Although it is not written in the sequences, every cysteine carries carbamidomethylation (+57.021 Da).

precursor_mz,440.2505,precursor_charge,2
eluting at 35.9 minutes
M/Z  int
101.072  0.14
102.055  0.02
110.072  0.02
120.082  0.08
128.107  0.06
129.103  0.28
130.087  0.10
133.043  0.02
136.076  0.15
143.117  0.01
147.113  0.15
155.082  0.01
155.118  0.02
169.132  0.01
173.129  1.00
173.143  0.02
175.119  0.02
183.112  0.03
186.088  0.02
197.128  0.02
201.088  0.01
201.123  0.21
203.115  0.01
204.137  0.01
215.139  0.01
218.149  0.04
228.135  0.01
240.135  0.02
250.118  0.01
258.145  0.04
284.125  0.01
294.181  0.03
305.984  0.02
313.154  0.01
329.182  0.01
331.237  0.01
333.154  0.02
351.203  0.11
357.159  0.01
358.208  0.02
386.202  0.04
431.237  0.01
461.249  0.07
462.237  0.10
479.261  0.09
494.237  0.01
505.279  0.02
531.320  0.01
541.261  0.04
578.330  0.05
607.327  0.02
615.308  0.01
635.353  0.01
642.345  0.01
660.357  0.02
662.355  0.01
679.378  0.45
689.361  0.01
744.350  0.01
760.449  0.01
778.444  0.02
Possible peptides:
- TVTVQGFK	very strong, 99%
Mods: none
Formula: C40H66N10O12
Monoisotopic mass: 878.4862 Da
Explained intensity: 79%
Bonds covered: 7 of 7
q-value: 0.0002
Species: Clostridioides difficile
Observed mass: 878.486 Da
Stretches of unproven order: none
Annotation:
* 101.072 = immonium Q
* 120.082 = immonium F
* 129.103 = y_1-H2O
* 130.087 = y_1-NH3
* 147.113 = y_1
* 173.129 = a_2
* 183.112 = b_2-H2O
* 186.088 = internal QG
* 201.123 = b_2
* 228.135 = internal VQ
* 240.135 = y_4^2+
* 294.181 = y_2
* 329.182 = internal TVQ
* 333.154 = internal QGF
* 351.203 = y_3
* 386.202 = internal TVQG
* 461.249 = y_4-H2O
* 462.237 = y_4-NH3
* 479.261 = y_4
* 578.330 = y_5
* 662.355 = y_6-NH3
* 679.378 = y_6
* 778.444 = y_7

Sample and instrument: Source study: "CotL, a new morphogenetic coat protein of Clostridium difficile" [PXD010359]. organism=Clostridioides difficile 630. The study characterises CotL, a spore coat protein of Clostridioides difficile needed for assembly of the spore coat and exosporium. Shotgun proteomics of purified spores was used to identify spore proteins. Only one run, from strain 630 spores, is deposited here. Experimental condition: strain: 630; material: spores; extract: total spore proteins, urea 8 M. Digestion enzyme: trypsin. Run on Q Exactive HF, fragmented with HCD.